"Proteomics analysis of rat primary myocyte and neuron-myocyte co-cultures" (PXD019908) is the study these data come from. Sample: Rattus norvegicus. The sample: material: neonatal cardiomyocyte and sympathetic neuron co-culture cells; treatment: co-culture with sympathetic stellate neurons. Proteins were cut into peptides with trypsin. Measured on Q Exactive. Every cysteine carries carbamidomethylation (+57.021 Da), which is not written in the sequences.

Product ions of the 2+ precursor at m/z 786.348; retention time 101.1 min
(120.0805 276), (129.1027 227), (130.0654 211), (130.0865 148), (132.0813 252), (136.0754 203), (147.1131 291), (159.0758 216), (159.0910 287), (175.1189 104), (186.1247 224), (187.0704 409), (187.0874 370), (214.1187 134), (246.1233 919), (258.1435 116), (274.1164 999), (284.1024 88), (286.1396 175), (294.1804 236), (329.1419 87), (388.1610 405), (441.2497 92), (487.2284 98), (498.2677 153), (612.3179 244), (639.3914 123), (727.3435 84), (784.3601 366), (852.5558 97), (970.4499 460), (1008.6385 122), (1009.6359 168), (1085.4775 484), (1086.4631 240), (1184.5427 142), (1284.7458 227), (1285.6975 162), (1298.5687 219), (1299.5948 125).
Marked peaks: 274.1164 (b2), 246.1233 (a2), 1085.4775 (y9), 970.4499 (y8), 388.1610 (b3), 784.3601 (y7), 147.1131 (y1), 159.0910 (immonium W), 120.0805 (immonium F), 612.3179 (y5), 294.1804 (y2), 129.1027 (y1-H2O), 186.1247 (internal NV-CO), 1298.5687 (y11), 498.2677 (y4), 130.0865 (y1-NH3), 1184.5427 (y10), 214.1187 (internal NV), 487.2284 (b4), 441.2497 (y3), 727.3435 (y6)
Possible identities:
1. SWNVDWGDNGFFK: 99%
Formula: C74H94N18O21
Matched intensity: 65%
Backbone bonds with an ion: 11 of 12
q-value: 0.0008
Protein's organism: Rattus norvegicus